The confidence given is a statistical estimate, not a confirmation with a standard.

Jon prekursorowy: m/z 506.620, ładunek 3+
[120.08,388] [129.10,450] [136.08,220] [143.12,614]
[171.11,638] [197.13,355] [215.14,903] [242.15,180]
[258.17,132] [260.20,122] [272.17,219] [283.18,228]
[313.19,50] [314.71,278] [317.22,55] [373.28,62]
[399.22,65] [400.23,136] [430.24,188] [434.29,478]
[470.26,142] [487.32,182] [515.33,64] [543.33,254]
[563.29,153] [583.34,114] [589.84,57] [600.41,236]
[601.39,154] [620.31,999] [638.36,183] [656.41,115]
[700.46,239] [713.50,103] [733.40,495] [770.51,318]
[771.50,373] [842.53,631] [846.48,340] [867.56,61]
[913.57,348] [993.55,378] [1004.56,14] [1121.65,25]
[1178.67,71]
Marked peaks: 272.17 [y2]; 400.23 [y3]; 563.29 [y4]; 620.31 [y5]; 733.40 [y6]; 846.48 [y7]; 993.55 [y8]; 1121.65 [y9]; 1178.67 [y10]; 589.84 [y10^2]; 638.36 [y11^2]; 215.14 [a2]; 283.18 [internal PGK]; 430.24 [internal PGKF]; 543.33 [internal PGKFL]; 656.41 [internal PGKFLL]; 120.08 [immonium F]; 136.08 [immonium Y]
Plausible peptides:
1. ELPGKFLLGYQPR: 0.99
Calculated mass: 1516.8402 Da | Share of listed intensity explained: 45% | Bonds covered: 10 of 12 | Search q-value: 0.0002 | Protein's organism: Homo sapiens | Precursor neutral mass: 1516.838 Da | Residues the ladder does not order: E1-L2, P12-R13

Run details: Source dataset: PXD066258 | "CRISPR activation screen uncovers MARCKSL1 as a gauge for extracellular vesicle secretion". Organism(s): Homo sapiens. For digestion, trypsin was used. Fragmentation method: HCD.